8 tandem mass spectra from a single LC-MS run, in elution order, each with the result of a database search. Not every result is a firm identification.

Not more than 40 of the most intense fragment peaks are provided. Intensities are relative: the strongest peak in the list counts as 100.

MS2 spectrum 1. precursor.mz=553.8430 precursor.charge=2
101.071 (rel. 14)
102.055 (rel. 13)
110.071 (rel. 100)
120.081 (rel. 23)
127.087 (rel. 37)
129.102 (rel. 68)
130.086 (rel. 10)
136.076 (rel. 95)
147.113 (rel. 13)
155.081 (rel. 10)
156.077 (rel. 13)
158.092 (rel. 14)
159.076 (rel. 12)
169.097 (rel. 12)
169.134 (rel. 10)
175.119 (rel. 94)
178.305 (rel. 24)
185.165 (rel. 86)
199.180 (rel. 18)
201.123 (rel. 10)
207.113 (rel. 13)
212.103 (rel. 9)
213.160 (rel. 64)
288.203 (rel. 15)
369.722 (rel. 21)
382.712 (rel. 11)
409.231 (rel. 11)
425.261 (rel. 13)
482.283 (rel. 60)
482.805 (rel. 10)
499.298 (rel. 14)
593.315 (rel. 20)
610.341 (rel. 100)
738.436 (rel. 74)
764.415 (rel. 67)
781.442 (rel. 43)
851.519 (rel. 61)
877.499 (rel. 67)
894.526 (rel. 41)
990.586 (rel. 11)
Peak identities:
175.119  y1
288.203  y2
425.261  y3
482.283  y4
610.341  y5
781.442  y6
894.526  y7
213.160  b2
158.092  y1-17
593.315  y5-17
764.415  y6-17
382.712  y6-17(2+)
877.499  y7-17
990.586  y8-17
185.165  a2
101.071  imm Q
110.071  imm H
First choice: VLIK(carb)QGHIR
Est. probability: 80%
Other possibilities: (carb)-VLIKQGHIR 5%
Positional isomers that this scan does not fully resolve.

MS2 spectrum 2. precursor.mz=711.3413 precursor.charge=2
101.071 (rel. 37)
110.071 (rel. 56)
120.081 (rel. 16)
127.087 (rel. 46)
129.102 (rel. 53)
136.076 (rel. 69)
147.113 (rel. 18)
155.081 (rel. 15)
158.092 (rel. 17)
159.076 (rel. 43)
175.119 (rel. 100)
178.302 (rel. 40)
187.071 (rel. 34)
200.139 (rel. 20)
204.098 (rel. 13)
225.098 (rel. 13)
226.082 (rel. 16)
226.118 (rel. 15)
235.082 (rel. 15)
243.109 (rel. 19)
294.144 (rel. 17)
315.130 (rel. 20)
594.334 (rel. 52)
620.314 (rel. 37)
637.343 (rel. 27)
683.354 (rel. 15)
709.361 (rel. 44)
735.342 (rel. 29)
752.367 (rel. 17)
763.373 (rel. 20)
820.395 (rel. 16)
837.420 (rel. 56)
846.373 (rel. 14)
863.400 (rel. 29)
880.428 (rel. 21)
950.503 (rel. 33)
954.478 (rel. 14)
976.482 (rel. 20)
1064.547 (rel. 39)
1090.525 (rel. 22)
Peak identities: -
First choice: unknown

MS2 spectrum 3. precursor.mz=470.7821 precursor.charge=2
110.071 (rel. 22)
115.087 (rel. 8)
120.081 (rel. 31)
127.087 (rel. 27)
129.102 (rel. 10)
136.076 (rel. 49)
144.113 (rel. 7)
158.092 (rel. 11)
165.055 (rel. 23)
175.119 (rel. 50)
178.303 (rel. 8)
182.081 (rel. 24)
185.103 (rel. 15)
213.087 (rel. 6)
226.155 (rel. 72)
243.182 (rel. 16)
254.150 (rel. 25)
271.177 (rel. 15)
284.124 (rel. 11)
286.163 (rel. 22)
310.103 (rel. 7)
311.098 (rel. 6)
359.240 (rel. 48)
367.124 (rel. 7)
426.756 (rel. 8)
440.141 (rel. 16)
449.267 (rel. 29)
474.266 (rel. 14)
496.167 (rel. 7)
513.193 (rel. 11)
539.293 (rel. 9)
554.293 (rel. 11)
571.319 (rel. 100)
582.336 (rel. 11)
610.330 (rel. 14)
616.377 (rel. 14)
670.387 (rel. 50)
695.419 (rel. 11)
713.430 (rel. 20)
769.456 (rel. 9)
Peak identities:
175.119  y1
359.240  y3
474.266  y4
571.319  y5
286.163  y5(2+)
670.387  y6
769.456  y7
271.177  b2
158.092  y1-17
554.293  y5-17
254.150  b2-17
144.113  a1
243.182  a2
213.087  internal PD
284.124  internal PDA
First choice: K(carb)VVPDALR
Est. probability: 85%
Bond coverage: 6 of 7

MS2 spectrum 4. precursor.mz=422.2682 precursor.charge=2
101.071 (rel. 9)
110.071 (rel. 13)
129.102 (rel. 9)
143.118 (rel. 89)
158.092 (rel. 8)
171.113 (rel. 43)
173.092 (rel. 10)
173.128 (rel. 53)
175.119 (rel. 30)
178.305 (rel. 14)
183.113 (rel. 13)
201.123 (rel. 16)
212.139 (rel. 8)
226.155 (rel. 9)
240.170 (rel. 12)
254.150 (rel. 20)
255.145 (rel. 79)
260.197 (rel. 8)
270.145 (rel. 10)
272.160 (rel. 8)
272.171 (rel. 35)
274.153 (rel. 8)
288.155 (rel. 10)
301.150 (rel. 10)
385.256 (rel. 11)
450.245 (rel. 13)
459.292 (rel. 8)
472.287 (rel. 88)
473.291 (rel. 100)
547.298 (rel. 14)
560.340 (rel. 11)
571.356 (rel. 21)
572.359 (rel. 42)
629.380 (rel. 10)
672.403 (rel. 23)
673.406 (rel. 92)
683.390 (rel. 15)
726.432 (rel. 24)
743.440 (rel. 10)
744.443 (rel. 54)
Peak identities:
260.197  y2
459.292  y4
560.340  y5
171.113  b2
129.102  y1-18
272.160  y5-17(2+)
143.118  a2
101.071  imm Q
First choice: GLLTAQIK
Est. probability: 70%

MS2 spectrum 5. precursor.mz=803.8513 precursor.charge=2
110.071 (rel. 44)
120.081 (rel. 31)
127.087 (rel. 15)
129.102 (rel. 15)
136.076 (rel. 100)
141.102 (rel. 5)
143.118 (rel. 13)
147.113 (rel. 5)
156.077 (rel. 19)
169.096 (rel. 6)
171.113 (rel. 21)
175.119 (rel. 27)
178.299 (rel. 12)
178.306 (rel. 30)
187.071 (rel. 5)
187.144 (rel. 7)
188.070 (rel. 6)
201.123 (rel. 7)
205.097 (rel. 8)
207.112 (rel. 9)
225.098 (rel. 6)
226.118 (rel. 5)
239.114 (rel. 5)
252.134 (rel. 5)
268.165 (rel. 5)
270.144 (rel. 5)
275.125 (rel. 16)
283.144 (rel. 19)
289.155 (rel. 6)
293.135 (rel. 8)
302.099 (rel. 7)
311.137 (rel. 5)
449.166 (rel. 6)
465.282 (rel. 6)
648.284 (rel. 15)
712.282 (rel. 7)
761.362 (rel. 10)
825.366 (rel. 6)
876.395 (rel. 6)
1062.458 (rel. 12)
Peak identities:
156.077  y1
293.135  y2
712.282  y6
825.366  y7
171.113  b2
275.125  y2-18
648.284  y6-64
876.395  y8-64
1062.458  y10-64
143.118  a2
187.071  internal GE
205.097  internal FG
239.114  internal TH
283.144  internal YF-28
302.099  internal GED
311.137  internal YF
449.166  internal FGED
110.071  imm H
120.081  imm F
136.076  imm Y
First choice: VAYFGEDIGM(ox)NTHH
Est. probability: 80%

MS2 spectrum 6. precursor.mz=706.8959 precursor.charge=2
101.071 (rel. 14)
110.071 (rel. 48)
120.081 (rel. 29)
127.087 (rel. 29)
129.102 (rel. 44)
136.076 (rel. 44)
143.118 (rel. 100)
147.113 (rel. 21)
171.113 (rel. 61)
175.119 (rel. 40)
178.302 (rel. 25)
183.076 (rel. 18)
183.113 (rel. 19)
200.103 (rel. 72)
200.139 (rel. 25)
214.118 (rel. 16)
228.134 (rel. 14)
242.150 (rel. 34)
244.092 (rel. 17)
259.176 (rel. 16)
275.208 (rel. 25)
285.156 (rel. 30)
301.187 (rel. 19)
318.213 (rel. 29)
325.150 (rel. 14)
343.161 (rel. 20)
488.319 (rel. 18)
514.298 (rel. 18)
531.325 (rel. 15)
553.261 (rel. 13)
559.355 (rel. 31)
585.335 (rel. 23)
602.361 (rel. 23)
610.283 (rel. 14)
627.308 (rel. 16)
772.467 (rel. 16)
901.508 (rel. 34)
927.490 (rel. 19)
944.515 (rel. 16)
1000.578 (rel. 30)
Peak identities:
147.113  y1
318.213  y2
531.325  y4
602.361  y5
944.515  y8
171.113  b2
242.150  b3
129.102  y1-18
301.187  y2-17
514.298  y4-17
585.335  y5-17
927.490  y8-17
143.118  a2
285.156  internal NVA
325.150  internal VEN-18
343.161  internal VEN
101.071  imm Q
First choice: GIAQVENVANVK(carb)K
Est. probability: 40%
Other possibilities: (carb)-GIAQVENVANVKK 25%
Positional isomers that this scan does not fully resolve.

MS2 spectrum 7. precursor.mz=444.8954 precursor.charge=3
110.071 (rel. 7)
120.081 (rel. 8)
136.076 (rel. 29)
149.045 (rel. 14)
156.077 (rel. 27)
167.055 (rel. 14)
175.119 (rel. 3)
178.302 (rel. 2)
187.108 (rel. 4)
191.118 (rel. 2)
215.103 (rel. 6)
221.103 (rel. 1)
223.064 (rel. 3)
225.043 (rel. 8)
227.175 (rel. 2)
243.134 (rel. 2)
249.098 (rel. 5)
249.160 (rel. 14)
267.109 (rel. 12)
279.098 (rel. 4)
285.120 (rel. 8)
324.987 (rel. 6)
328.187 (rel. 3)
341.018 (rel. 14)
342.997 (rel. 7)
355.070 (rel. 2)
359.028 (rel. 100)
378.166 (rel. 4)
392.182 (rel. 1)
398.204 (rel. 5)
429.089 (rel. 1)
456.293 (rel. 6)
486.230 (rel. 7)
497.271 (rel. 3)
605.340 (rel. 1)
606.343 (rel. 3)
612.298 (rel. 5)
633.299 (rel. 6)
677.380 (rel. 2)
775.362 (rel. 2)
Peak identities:
175.119  y1
456.293  y4
486.230  b4
633.299  b5
120.081  imm F
First choice: DRVDFPM(ox)PAIR
Est. probability: 70%

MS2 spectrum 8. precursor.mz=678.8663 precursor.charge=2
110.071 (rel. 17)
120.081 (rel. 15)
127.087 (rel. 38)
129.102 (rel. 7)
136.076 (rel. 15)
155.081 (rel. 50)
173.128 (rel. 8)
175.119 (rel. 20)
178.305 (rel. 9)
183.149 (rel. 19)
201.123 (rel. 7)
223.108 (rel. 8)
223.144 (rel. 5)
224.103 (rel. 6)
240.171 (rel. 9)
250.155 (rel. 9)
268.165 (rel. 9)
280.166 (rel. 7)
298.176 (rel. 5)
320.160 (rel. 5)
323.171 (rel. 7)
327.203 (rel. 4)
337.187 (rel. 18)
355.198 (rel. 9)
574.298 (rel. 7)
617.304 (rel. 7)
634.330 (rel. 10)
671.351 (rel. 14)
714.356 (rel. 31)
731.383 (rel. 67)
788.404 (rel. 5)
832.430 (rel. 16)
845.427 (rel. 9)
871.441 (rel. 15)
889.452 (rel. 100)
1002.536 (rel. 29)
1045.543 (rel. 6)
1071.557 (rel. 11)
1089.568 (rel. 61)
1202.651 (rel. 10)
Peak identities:
175.119  y1
634.330  y5
731.383  y6
832.430  y7
889.452  y8
1002.536  y9
1089.568  y10
1202.651  y11
155.081  b2
268.165  b3
355.198  b4
617.304  y5-17
714.356  y6-17
871.441  y8-18
1071.557  y10-18
250.155  b3-18
337.187  b4-18
127.087  a2
240.171  a3
327.203  a4
173.128  internal IS-28
201.123  internal IS
280.166  internal PIS-18
298.176  internal PIS
323.171  internal PPQ
120.081  imm F
First choice: GPISIGTPPQSFR
Est. probability: 99%
Bond coverage: 8 of 12

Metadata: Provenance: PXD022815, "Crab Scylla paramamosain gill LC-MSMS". organism=Scylla paramamosain. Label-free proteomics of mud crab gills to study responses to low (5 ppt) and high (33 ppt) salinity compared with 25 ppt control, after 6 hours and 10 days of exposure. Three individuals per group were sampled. Proteins were subjected to digestion with trypsin. For these measurements the instrument was Orbitrap Fusion Lumos and fragmentation was done by HCD.